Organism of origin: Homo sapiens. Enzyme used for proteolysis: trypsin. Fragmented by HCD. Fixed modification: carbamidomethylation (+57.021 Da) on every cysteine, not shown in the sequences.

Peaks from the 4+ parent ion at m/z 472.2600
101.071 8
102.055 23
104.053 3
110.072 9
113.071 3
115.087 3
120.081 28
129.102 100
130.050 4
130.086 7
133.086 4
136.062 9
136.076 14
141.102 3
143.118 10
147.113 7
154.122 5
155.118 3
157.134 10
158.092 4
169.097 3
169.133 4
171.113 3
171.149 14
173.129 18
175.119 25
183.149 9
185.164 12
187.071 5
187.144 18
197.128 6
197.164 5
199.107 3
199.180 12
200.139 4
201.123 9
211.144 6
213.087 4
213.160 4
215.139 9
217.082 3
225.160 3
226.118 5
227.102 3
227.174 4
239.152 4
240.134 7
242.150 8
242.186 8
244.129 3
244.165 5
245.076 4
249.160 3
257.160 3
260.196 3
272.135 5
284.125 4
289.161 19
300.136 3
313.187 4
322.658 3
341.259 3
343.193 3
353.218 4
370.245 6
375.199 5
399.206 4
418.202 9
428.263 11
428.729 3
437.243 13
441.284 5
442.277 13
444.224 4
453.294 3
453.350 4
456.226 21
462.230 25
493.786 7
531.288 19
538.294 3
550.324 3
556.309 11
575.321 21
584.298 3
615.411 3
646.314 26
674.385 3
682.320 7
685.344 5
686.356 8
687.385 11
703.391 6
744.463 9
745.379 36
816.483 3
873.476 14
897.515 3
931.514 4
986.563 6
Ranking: {"KQLADETLLKVDLENR selected as M+1": 0.90}
Modifications: none
Explained intensity: 34%
Bond coverage: 14 of 15
Protein's organism: Homo sapiens
Precursor neutral mass: 1885.011 Da (M+1 peak)
Annotated peaks:
mz,ion
101.071,Q immonium
102.055,E immonium
120.081,b2-H2O 2+
158.092,y1-NH3
175.119,y1
239.152,b2-H2O
240.134,b2-NH3
257.160,b2
272.135,y2-NH3
289.161,y2
313.187,QLA internal
353.218,b3-NH3
370.245,b3
418.202,y3
428.729,y7-NH3 2+
437.243,y7 2+
441.284,b4
493.786,y8 2+
531.288,y4
538.294,b5-H2O
550.324,y9 2+
556.309,b5
646.314,y5
685.344,b6
745.379,y6
873.476,y7
986.563,y8